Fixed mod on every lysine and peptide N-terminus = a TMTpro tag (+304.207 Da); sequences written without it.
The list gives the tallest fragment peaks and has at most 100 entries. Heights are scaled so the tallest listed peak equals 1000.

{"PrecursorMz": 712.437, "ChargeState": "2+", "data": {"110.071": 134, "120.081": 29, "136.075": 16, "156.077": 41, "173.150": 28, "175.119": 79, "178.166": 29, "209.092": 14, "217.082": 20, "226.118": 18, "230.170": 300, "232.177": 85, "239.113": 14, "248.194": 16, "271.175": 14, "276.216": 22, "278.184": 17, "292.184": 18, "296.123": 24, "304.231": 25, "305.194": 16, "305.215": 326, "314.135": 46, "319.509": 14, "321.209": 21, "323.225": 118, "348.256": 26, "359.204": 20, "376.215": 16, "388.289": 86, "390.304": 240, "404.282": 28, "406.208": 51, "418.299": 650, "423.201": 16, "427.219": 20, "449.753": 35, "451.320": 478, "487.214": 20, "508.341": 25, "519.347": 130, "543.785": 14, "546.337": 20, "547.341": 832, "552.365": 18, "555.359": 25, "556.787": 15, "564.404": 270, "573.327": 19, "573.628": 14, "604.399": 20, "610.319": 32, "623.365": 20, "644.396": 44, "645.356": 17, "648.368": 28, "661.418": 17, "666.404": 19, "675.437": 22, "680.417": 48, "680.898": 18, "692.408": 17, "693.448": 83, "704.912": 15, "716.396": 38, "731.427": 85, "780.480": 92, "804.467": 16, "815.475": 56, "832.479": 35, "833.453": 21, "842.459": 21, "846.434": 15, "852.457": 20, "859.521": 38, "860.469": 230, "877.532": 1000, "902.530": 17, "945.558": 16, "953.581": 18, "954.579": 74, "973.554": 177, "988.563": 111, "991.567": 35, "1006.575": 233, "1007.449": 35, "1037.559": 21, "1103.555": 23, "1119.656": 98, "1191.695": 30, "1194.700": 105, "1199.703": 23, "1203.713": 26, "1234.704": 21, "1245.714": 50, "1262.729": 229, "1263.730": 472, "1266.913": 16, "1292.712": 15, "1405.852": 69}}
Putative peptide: LEPSELK
Certainty: 99%
Other candidates: none in contention
Modified residues: only the fixed ones | Formula: C52[13C]14H112N10[15N]4O19 | Theoretical neutral mass: 1422.8579 Da | Explained intensity: 61% | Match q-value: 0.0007 | Protein: Serine/arginine repetitive matrix protein 2 (Srrm2, Q8BTI8) | Protein positions: 1124-1130 | Protein's organism: Mus musculus | Measured neutral mass: 1422.859 Da | Order not fixed by the main ion series: none
Annotated peaks: 217.082 is int SE, 296.123 is int EPS-H2O, 305.215 is whole tag, 314.135 is int EPS, 390.304 is a1, 418.299 is b1, 427.219 is int PSEL, 451.320 is y1, 519.347 is a2, 547.341 is b2, 564.404 is y2, 644.396 is b3, 675.437 is y3-H2O, 693.448 is y3, 731.427 is b4, 780.480 is y4, 832.479 is a5, 842.459 is b5-H2O, 859.521 is y5-H2O, 860.469 is b5, 877.532 is y5, 945.558 is a6, 973.554 is b6, 988.563 is y6-H2O, 1006.575 is y6

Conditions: Sample origin: Mus musculus. The sample: strain: C57BL/6J; genotype: wild type; mixed in run: ages 6, 15, 24 and 30 months. Digestion enzyme: trypsin. Note that the instrument was Orbitrap Fusion Lumos.